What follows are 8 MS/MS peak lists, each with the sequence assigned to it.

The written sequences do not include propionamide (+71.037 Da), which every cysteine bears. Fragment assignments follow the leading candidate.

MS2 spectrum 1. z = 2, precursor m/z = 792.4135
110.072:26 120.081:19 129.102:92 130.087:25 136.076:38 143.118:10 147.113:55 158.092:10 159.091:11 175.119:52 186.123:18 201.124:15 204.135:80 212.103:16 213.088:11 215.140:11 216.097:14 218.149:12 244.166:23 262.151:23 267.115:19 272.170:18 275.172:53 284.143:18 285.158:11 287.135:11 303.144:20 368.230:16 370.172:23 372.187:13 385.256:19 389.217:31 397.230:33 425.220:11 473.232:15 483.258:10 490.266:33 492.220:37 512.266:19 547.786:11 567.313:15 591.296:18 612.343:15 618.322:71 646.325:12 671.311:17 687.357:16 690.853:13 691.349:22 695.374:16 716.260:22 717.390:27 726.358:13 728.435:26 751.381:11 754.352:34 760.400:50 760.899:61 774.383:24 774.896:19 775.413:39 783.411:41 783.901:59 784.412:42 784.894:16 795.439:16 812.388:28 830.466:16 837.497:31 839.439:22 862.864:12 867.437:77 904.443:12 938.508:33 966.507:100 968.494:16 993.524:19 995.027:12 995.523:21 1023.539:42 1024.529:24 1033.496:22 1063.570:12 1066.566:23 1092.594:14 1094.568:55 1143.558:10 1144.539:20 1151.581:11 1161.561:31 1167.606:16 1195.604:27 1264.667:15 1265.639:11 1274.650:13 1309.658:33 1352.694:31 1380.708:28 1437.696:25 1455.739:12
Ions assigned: 147.113: y1 +K; 204.135: y2 +G; 275.172: y3 +A; 389.217: y4 +N; 490.266: y5 +T; 618.322: y7 +GA; 717.390: y8 +V; 830.466: y9 +L; 993.524: y10 +Y; 1092.594: y11 +V; 1264.667: y13 +GD; 492.220: b4; 591.296: b5 +V; 754.352: b6 +Y; 867.437: b7 +L; 966.507: b8 +V; 1023.539: b9 +G; 512.266: b9 2+; 1094.568: b10 +A; 547.786: b10 2+; 1195.604: b11 +T; 1309.658: b12 +N; 1380.708: b13 +A; 690.853: b13 2+; 1437.696: b14 +G; 129.102: y1-H2O; 130.087: y1-NH3; 186.123: y2-H2O; 372.187: y4-NH3; 473.232: y5-NH3; 303.144: b2-NH3; 425.220: b7-H2O 2+; 646.325: b12-H2O 2+; 726.358: a6; 839.439: a7; 938.508: a8; 1066.566: a10; 1352.694: a13; 783.411: parent-H2O 2+; 783.901: parent-NH3 2+; 216.097: internal-TN; 287.135: internal-ATN; 136.076: immonium Y; 691.349: b13 2+ isotope
Call: YRGDVYLVGATNAGK (prob. 99%)
Chemical formula: C70H110N20O22 | Explained intensity: 56% | Observed mass: 1582.812 Da | Order not shown by the fragments: Y1-R2, G3-D4

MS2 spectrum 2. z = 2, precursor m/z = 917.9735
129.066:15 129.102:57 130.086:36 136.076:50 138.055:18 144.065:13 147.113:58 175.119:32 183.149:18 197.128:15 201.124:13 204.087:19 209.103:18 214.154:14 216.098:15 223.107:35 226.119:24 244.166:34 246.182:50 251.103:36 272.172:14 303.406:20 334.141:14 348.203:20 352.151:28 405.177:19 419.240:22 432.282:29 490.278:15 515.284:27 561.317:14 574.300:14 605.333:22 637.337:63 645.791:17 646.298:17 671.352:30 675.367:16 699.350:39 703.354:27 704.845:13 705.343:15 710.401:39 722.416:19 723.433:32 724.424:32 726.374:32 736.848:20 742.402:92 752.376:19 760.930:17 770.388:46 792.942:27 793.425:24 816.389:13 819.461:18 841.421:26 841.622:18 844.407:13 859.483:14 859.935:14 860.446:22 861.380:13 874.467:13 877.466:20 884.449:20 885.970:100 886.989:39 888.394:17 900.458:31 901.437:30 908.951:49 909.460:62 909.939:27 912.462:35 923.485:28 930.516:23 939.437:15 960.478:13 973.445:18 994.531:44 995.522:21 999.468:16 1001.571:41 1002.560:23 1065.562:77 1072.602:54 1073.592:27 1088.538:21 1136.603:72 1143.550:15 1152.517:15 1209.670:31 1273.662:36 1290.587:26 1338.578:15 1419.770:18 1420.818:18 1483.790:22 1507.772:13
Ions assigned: 147.113: y1 +K; 246.182: y2 +V; 432.282: y4 +SV; 923.485: y9; 994.531: y10 +A; 1065.562: y11 +A; 1136.603: y12 +A; 1273.662: y13 +H; 637.337: y13 2+; 1483.790: y15 +PL; 742.402: y15 2+; 874.467: y17 2+ +YT; 251.103: b2 +SY; 352.151: b3 +T; 699.350: b6 +PLH; 770.388: b7 +A; 841.421: b8 +A; 912.462: b9 +A; 1143.550: b12 +SSG; 1290.587: b13 +M[+15.9949]; 645.791: b13 2+; 129.102: y1-H2O; 130.086: y1-NH3; 675.367: y6-NH3; 1001.571: y11-CH4SO; 1072.602: y12-CH4SO; 1209.670: y13-CH4SO; 605.333: y13-CH4SO 2+; 710.401: y15-CH4SO 2+; 334.141: b3-H2O; 752.376: b7-H2O; 736.848: b15-H2O 2+; 223.107: a2; 671.352: a6; 885.970: parent-CH4SO 2+; 909.460: parent-NH3 2+; 201.124: internal-IS; 209.103: internal-HA; 348.203: internal-PLH; 419.240: internal-PLHA; 490.278: internal-PLHAA; 561.317: internal-PLHAAA; 136.076: immonium Y; 646.298: b13 2+ isotope
Call: SYTPLHAAASSGM[+15.9949]ISVVK (prob. 99%)
Chemical formula: C80H131N21O26S | Explained intensity: 58% | Observed mass: 1833.932 Da | Order not shown by the fragments: P4-L5, S10-G12, S15-V16

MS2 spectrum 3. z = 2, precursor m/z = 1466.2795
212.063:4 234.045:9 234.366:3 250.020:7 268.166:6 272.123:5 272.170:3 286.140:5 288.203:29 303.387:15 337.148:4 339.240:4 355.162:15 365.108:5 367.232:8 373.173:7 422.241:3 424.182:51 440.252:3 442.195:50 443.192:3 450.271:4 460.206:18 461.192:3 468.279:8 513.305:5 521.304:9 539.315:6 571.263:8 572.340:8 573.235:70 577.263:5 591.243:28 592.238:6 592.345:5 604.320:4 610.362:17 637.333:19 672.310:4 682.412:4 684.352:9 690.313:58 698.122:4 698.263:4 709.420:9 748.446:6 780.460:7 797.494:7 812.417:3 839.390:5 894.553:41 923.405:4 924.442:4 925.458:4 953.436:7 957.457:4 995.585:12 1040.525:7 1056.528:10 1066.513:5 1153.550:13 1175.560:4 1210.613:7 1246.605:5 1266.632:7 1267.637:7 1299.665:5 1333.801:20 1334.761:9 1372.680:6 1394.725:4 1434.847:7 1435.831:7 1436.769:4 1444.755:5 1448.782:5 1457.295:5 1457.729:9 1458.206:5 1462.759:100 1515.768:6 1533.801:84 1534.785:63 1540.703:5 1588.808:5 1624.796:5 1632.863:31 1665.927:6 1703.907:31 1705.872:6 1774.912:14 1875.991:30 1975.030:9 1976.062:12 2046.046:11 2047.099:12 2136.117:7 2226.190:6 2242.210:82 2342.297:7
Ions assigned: 288.203: y2 +LR; 637.333: y5 +FSD; 839.390: y7 +SD; 953.436: y8 +N; 1066.513: y9 +I; 1153.550: y10 +S; 1266.632: y11 +L; 1462.759: y13 +PV; 1533.801: y14 +A; 1632.863: y15 +V; 1703.907: y16 +A; 1774.912: y17 +A; 1875.991: y18 +T; 1975.030: y19 +V; 2242.210: y22 +PVA; 272.123: b3 +[+42.0106]-AAS; 373.173: b4 +T; 460.206: b5 +S; 591.243: b6 +M; 690.313: b7 +V; 957.457: b10 +PVA; 1056.528: b11 +V; 1299.665: b14 +TAA; 1444.755: y13-H2O; 1515.768: y14-H2O; 355.162: b4-H2O; 442.195: b5-H2O; 573.235: b6-H2O; 672.310: b7-H2O; 1210.613: b13-H2O; 1457.729: parent-NH3 2+; 268.166: internal-PVA; 367.232: internal-VPVA; 468.279: internal-PVAVT; 539.315: internal-PVAVTA; 1267.637: y11 isotope
Call: [+42.0106]-AASTSMVPVAVTAAVAPVLSINSDFSDLR (prob. 90%)
Chemical formula: C128H211N33O43S | Explained intensity: 60% | Observed mass: 2930.544 Da | Order not shown by the fragments: A1-S3, P8-A10, P17-V18, S23-D24, F25-D27, L28-R29

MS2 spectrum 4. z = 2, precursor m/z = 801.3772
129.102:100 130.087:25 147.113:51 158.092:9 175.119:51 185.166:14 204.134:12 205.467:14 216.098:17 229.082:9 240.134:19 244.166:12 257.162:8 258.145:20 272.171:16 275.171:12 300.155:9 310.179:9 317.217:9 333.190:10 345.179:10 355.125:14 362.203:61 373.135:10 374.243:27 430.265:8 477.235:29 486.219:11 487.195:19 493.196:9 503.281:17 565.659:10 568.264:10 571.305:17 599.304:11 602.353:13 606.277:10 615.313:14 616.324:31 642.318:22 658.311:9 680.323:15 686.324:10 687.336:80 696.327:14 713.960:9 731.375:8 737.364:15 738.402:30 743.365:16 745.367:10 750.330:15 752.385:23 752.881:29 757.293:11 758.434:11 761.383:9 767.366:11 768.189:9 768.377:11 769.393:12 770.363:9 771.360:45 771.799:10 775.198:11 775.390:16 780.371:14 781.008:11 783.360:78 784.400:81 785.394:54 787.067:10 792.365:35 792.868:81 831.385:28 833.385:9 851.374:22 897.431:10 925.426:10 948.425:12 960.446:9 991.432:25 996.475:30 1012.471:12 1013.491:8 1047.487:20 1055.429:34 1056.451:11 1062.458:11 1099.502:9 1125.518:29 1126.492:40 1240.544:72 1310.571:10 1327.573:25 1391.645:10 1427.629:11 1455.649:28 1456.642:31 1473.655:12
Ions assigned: 147.113: y1 +K; 275.171: y2 +Q; 362.203: y3 +S; 477.235: y4 +D; 606.277: y5 +E; 831.385: y7 +PQ; 615.313: y10 2+ +LRE; 687.336: y12 2+ +SG; 229.082: b2 +[+42.0106]-AD; 373.135: b4 +SG; 486.219: b5 +L; 642.318: b6 +R; 771.360: b7 +E; 996.475: b9 +PQ; 1125.518: b10 +E; 1240.544: b11 +D; 1327.573: b12 +S; 1455.649: b13 +Q; 129.102: y1-H2O; 130.087: y1-NH3; 257.162: y2-H2O; 258.145: y2-NH3; 345.179: y3-NH3; 1099.502: y9-NH3; 355.125: b4-H2O; 743.365: a7; 792.365: parent-H2O 2+; 792.868: parent-NH3 2+; 1456.642: b13 isotope
Call: [+42.0106]-ADSGLREPQEDSQK (prob. 99%)
Chemical formula: C64H104N20O28 | Explained intensity: 43% | Observed mass: 1600.740 Da | Order not shown by the fragments: A1-D2, S3-G4, P8-Q9

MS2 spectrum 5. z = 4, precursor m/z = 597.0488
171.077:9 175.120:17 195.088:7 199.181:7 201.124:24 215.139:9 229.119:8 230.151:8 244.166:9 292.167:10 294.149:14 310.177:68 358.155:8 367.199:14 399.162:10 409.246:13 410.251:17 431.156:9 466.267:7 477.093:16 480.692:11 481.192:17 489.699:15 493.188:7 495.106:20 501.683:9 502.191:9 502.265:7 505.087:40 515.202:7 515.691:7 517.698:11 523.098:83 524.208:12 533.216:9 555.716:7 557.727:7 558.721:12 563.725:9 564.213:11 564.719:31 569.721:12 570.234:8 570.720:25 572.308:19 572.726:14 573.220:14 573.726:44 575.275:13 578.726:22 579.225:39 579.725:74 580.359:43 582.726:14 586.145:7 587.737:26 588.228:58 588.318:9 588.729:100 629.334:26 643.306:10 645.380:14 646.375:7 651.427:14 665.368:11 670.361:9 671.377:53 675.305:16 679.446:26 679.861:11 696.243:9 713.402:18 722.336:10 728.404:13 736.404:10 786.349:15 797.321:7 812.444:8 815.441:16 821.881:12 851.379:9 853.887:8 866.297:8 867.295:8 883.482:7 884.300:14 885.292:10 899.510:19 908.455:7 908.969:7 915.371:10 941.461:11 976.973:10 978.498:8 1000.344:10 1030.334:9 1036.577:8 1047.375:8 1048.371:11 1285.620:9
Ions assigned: 294.149: y2 +M[+15.9949]K; 786.349: y6; 915.371: y7 +E; 675.305: y11 2+; 853.887: y14 2+ +YGH; 410.251: b4; 580.359: b6 +IG; 899.510: b9 +VYG; 1036.577: b10 +H; 908.455: b17 2+; 230.151: y2-CH4SO; 722.336: y6-CH4SO; 851.379: y7-CH4SO; 643.306: y11-CH4SO 2+; 821.881: y14-CH4SO 2+; 670.361: b13-H2O 2+
Call: RPVGIGVYGHPSHLESEFEM[+15.9949]K (prob. 90%)
Chemical formula: C106H161N29O32S | Explained intensity: 13% | Observed mass: 2384.166 Da | Order not shown by the fragments: R1-G4, I5-G6, Y8-G9, P11-L14, S16-E17, F18-E19, M20-K21

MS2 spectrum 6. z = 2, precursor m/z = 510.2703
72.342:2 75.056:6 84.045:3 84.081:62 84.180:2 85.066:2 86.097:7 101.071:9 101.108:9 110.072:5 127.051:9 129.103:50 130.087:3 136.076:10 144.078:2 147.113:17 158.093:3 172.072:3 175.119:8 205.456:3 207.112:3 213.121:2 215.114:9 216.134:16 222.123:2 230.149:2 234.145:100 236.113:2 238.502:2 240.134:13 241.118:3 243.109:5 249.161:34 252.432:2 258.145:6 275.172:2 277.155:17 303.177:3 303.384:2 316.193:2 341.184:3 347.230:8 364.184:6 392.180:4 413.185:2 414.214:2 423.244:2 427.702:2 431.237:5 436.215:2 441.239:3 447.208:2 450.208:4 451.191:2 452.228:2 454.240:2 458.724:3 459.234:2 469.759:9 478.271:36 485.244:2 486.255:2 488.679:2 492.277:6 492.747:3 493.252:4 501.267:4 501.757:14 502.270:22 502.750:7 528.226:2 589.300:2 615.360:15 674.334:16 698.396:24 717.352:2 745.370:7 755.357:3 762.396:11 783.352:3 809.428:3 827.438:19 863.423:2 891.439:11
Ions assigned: 175.119: y1 +R; 303.177: y2 +Q; 431.237: y3 +Q; 502.270: y4 +A; 615.360: y5 +I; 762.396: y6 +M[+15.9949]; 891.439: y7 +E; 258.145: b2 +KE; 589.300: b5 +M[+15.9949]IA; 717.352: b6 +Q; 158.093: y1-NH3; 414.214: y3-NH3; 485.244: y4-NH3; 698.396: y6-CH4SO; 745.370: y6-NH3; 827.438: y7-CH4SO; 240.134: b2-H2O; 241.118: b2-NH3; 341.184: b3-CH4SO; 101.108: a1; 230.149: a2; 478.271: parent-CH4SO 2+; 501.267: parent-H2O 2+; 501.757: parent-NH3 2+; 84.045: immonium E-H2O; 84.081: immonium K-NH3; 86.097: immonium L/I; 101.071: immonium Q
Call: KEM[+15.9949]IAQQR (prob. 99%)
Chemical formula: C41H74N14O14S | Explained intensity: 42% | Observed mass: 1018.526 Da | Order not shown by the fragments: none

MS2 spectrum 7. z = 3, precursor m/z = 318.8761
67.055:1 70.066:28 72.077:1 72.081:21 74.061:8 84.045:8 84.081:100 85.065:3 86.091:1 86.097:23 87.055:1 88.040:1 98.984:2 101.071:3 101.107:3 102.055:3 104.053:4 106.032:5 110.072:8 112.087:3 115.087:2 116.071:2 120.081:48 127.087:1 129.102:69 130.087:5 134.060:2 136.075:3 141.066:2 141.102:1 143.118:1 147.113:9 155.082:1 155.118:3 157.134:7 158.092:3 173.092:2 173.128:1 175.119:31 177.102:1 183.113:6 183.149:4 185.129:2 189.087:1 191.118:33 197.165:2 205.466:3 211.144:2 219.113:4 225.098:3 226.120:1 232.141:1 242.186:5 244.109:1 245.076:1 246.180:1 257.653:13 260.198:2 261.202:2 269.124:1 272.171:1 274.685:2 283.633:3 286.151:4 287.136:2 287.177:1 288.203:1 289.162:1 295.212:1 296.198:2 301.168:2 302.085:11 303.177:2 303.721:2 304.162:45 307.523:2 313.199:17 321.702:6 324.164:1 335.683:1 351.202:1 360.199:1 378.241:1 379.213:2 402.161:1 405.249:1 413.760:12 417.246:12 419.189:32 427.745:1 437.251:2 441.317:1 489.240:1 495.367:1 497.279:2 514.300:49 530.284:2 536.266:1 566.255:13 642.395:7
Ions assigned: 175.119: y1 +R; 304.162: y2 +E; 417.246: y3 +I; 514.300: y4 +P; 257.653: y4 2+; 642.395: y5 +K; 321.702: y5 2+; 378.241: y6 2+ +L; 413.760: y7 2+ +A; 441.317: b4; 158.092: y1-NH3; 286.151: y2-H2O; 287.136: y2-NH3; 497.279: y4-NH3; 405.249: y7-NH3 2+; 183.113: b2-NH3; 295.212: b3-H2O; 296.198: b3-NH3; 101.107: a1; 313.199: parent-NH3 3+; 70.066: immonium P; 84.045: immonium E-H2O; 84.081: immonium K-NH3; 86.097: immonium L/I; 102.055: immonium E; 112.087: immonium R-NH3
Call: KALKPIER (prob. 99%)
Chemical formula: C43H79N13O11 | Explained intensity: 50% | Observed mass: 953.606 Da | Order not shown by the fragments: none

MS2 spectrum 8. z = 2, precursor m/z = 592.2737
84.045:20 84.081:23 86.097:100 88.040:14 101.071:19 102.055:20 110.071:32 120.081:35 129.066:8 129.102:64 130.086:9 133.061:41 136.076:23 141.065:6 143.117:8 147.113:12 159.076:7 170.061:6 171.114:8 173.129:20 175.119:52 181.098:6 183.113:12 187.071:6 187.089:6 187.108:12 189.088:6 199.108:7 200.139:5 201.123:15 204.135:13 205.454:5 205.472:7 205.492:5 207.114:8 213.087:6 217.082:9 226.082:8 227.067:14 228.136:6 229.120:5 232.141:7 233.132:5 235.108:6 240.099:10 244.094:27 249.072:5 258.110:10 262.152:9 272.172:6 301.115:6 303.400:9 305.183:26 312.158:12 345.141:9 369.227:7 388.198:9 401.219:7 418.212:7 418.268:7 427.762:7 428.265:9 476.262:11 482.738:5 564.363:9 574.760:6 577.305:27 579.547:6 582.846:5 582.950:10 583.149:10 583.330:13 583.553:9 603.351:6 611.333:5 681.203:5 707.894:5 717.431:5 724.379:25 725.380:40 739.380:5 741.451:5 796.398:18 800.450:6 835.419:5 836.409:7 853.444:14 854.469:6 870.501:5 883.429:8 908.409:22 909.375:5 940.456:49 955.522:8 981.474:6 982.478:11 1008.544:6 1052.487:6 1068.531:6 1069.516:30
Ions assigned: 147.113: y1 +K; 204.135: y2 +G; 305.183: y3 +T; 418.268: y4 +I; 739.380: y6 +FC; 796.398: y7 +G; 883.429: y8 +S; 940.456: y9 +G; 1068.531: y10 +Q; 244.094: b2 +DQ; 301.115: b3 +G; 129.102: y1-H2O; 130.086: y1-NH3; 187.108: y2-NH3; 226.082: b2-H2O; 227.067: b2-NH3; 88.040: a1; 84.045: immonium Q-NH3; 84.081: immonium K-NH3; 86.097: immonium L/I; 101.071: immonium Q; 120.081: immonium F
Call: DQGSGFCITGK (prob. 99%)
Chemical formula: C49H78N14O18S | Explained intensity: 38% | Observed mass: 1182.533 Da | Order not shown by the fragments: F6-C7

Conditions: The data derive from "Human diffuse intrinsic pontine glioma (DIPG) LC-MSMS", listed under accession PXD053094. organism=Homo sapiens. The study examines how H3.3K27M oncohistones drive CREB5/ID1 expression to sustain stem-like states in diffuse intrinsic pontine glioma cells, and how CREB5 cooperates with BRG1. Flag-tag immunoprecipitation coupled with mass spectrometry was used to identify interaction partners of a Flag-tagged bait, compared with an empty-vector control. Recorded for this sample: material: anti-Flag immunoprecipitate from whole-cell lysate; extract: Flag affinity pull-down, SDS-PAGE gel bands. Digestion enzyme: trypsin. Instrument: Q Exactive HF; fragmentation: HCD.